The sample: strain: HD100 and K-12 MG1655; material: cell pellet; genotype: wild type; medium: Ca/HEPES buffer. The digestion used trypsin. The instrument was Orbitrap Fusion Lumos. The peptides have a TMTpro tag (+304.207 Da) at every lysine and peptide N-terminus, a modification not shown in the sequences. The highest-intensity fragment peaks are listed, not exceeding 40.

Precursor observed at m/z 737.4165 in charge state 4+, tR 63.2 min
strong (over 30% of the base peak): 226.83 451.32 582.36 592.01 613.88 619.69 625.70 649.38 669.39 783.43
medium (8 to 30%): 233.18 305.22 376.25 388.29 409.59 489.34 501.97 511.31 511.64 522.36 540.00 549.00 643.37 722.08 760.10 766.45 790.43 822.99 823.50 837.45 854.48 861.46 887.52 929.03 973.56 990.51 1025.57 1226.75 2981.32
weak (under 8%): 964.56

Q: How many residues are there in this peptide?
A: 18 residues long.

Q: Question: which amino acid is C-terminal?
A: That is lysine (K).

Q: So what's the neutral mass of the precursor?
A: (m/z − 1.00728) × 4 = 2945.637 Da.

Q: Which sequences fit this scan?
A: RAFKDHPAIETAFANSMK, 0.98

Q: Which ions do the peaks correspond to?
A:
* 451.32 = y1
* 582.36 = y2
* 669.39 = y3
* 783.43 = y4
* 854.48 = y5
* 1226.75 = b5
* 613.88 = b5++
* 409.59 = b5+++
* 766.45 = b8++
* 511.31 = b8+++
* 822.99 = b9++
* 549.00 = b9+++
* 887.52 = b10++
* 592.01 = b10+++
* 625.70 = b11+++
* 973.56 = b12++
* 649.38 = b12+++
* 722.08 = b14+++
* 760.10 = b15+++
* 837.45 = y5-NH3
* 929.03 = b11-H2O++
* 964.56 = b12-H2O++
* 305.22 = intact tag
* 511.64 = b8+++ isotope
* 823.50 = b9++ isotope

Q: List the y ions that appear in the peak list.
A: y1, y2, y3, y4 and y5.